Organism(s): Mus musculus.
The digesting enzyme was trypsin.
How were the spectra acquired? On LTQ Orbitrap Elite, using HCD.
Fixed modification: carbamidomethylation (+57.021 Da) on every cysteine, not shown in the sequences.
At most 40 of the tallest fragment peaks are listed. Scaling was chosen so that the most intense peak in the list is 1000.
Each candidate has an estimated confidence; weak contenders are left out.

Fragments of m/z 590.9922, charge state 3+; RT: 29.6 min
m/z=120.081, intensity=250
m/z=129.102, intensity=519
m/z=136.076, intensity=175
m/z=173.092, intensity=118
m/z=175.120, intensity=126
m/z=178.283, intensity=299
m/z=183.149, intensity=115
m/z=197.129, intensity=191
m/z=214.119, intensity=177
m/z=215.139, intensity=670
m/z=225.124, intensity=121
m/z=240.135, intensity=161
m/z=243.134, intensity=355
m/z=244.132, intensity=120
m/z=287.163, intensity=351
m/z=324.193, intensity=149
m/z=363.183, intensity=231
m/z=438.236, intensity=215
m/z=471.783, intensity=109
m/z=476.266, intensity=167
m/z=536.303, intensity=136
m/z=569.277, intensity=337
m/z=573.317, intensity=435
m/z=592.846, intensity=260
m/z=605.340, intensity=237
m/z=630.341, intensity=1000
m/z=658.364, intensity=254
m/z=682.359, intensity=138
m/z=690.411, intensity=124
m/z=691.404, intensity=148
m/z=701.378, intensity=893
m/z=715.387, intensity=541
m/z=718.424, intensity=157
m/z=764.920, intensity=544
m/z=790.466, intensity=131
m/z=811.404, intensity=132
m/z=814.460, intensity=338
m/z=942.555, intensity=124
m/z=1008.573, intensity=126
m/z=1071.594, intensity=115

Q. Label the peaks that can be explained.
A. 175.120 [y1 +R], 363.183 [y3 +GM], 476.266 [y4 +I], 573.317 [y5 +P], 287.163 [y5^2], 630.341 [y6 +G], 701.378 [y7 +A], 814.460 [y8 +I], 942.555 [y9 +K], 471.783 [y9^2], 1071.594 [y10 +E], 536.303 [y10^2], 592.846 [y11^2 +L], 658.364 [y12^2 +M], 715.387 [y13^2 +N], 764.920 [y14^2 +V], 243.134 [b2 +EL], 225.124 [b2-H2O], 324.193 [b3-H2O], 438.236 [b4-H2O], 569.277 [b5-H2O], 682.359 [b6-H2O], 811.404 [b7-H2O], 215.139 [a2], 214.119 [internal-VN]

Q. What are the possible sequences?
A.
#1 ELVNMLEKIAGPIGMR: almost certain

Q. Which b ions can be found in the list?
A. b2.

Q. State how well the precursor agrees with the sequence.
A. Referenced to the computed m/z of 590.9917, the error is +0.9 ppm.